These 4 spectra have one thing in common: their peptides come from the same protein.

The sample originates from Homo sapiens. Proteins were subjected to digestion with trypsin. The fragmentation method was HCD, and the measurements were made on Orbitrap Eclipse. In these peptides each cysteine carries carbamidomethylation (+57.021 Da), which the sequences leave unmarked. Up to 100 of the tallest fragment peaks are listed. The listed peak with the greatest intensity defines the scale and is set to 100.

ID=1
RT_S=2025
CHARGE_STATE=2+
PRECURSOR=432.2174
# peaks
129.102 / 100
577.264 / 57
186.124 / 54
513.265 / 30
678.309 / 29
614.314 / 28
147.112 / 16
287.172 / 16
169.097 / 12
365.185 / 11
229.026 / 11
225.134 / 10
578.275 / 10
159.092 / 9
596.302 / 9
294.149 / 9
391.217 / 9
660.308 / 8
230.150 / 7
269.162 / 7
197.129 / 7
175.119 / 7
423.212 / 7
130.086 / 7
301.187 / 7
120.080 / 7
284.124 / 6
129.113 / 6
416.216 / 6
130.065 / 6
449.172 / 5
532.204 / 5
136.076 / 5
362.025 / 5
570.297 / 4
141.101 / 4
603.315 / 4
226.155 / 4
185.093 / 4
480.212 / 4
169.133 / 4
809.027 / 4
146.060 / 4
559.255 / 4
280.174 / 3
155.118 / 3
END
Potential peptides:
  GKTPDAM[Oxidation]K, probability 99%
Labelled peaks: {"129.102": "y1-H2O", "130.086": "y1-NH3", "147.112": "y1", "169.097": "b2-NH3", "186.124": "b2", "230.150": "y2-CH4SO", "269.162": "b3-H2O", "284.124": "int PDA", "287.172": "b3", "294.149": "y2", "301.187": "y3-CH4SO", "365.185": "y3", "416.216": "y4-CH4SO", "423.212": "prec-H2O²⁺", "480.212": "y4", "513.265": "y5-CH4SO", "559.255": "y5-H2O", "570.297": "b6", "577.264": "y5", "614.314": "y6-CH4SO", "660.308": "y6-H2O", "678.309": "y6"}

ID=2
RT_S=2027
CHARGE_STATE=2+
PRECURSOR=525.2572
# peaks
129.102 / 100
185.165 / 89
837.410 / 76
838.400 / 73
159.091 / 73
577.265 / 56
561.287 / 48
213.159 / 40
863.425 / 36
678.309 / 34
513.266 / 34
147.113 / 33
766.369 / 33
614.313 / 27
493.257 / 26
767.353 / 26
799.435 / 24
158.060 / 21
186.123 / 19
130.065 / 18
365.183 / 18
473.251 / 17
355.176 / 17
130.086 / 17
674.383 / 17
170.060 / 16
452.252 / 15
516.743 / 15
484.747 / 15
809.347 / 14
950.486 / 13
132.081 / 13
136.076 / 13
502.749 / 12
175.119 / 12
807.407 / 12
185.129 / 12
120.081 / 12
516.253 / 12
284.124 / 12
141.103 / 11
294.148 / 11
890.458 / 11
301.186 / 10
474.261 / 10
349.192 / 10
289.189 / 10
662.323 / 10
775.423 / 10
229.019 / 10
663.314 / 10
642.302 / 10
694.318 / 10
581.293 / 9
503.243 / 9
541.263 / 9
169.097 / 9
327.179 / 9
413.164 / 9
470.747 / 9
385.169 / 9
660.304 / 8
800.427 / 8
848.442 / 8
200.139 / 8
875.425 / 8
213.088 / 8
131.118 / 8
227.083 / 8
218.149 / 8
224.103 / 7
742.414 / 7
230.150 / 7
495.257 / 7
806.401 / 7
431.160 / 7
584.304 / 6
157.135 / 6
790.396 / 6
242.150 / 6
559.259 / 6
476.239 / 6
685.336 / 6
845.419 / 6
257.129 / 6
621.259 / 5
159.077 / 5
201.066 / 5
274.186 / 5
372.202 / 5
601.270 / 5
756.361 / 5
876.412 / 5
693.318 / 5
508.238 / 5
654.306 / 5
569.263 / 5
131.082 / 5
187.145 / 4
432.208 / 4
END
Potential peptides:
  WGKTPDAM[Oxidation]K, probability 99%
Labelled peaks: {"129.102": "y1-H2O", "130.086": "y1-NH3", "147.113": "y1", "159.091": "imm. W", "230.150": "y2-CH4SO", "284.124": "int PDA", "294.148": "y2", "301.186": "y3-CH4SO", "355.176": "b3-NH3", "365.183": "y3", "372.202": "b3", "385.169": "int TPDA", "431.160": "int PDAM[Oxidation]", "473.251": "b4", "493.257": "prec-CH4SO²⁺", "513.266": "y5-CH4SO", "516.253": "prec-H2O²⁺", "516.743": "prec-NH3²⁺", "559.259": "y5-H2O", "577.265": "y5", "614.313": "y6-CH4SO", "660.304": "y6-H2O", "678.309": "y6", "685.336": "b6", "756.361": "b7", "799.435": "y8-CH4SO", "806.401": "y7", "845.419": "y8-H2O", "863.425": "y8"}

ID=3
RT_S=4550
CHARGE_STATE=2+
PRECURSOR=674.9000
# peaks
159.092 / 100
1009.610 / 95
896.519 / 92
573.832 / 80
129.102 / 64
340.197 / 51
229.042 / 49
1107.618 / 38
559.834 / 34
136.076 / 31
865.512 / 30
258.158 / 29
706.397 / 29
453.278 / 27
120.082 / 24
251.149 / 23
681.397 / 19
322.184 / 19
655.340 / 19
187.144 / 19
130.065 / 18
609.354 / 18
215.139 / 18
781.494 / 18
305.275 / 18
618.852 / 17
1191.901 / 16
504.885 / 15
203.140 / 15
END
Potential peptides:
  KLNQALLDLHAL, probability 99%
Labelled peaks: {"203.140": "y2", "251.149": "int LH", "340.197": "y3", "453.278": "y4", "573.832": "b10²⁺", "609.354": "b11²⁺", "681.397": "y6", "781.494": "b7", "865.512": "y8", "896.519": "b8", "1009.610": "b9", "1107.618": "y10"}

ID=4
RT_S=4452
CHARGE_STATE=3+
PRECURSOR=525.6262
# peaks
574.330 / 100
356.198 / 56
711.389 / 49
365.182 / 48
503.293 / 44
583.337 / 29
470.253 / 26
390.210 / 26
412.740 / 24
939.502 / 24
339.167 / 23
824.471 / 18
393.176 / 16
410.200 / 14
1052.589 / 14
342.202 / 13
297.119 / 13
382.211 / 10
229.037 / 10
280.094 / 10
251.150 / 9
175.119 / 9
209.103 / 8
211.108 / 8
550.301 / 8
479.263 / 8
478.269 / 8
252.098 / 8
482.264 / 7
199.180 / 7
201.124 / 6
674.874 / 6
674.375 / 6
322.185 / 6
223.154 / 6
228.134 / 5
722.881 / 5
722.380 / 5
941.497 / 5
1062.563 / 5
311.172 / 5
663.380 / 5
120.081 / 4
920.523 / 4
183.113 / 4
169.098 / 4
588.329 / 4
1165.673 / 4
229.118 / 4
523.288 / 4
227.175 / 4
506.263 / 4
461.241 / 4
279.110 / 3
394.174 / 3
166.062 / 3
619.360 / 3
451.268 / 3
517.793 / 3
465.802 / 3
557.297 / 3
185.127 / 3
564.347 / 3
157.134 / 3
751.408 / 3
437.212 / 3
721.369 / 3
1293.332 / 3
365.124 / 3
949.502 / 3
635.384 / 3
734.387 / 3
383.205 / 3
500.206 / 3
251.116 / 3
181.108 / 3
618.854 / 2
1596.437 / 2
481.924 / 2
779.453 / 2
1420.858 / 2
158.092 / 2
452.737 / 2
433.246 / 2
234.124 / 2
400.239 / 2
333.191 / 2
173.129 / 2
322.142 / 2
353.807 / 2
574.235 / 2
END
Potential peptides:
  LNQ[Ammonia-loss]ALLDLHALGSAR, probability 90%
Labelled peaks: {"157.134": "int AL-CO", "158.092": "y1-NH3", "175.119": "y1", "181.108": "int HA-CO", "185.127": "int AL", "199.180": "int LL-CO", "201.124": "int LD-CO", "209.103": "int HA", "211.108": "b2-NH3", "223.154": "int LH-CO", "227.175": "int LL", "228.134": "b2", "229.118": "int LD", "251.150": "int LH", "297.119": "int NQ[Ammonia-loss]A", "311.172": "a3", "322.142": "b3-NH3", "322.185": "int LHA", "333.191": "y3", "339.167": "b3", "342.202": "int LLD", "356.198": "y7²⁺", "382.211": "a4", "390.210": "y4", "393.176": "b4-NH3", "410.200": "b4", "412.740": "y8²⁺", "437.212": "int DLHA", "470.253": "y9²⁺", "479.263": "int LDLH", "503.293": "y5", "506.263": "b5-NH3", "517.793": "y10-H2O²⁺", "523.288": "b5", "557.297": "y6-NH3", "574.330": "y6", "583.337": "y11²⁺", "618.854": "y12²⁺", "619.360": "y12²⁺ isotope", "674.375": "y13²⁺", "674.874": "y13²⁺ isotope", "711.389": "y7", "722.380": "y14-H2O²⁺", "722.881": "y14-NH3²⁺", "824.471": "y8", "939.502": "y9", "1052.589": "y10", "1165.673": "y11"}

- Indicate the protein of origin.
  Ferritin light chain (FTL, P02792).

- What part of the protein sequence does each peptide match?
  WGKTPDAMK (90-98), GKTPDAMK (91-98), KLNQALLDLHAL (106-117), LNQALLDLHALGSAR (107-121).

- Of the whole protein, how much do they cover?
  Coverage by residue: 25 of 175 (14%).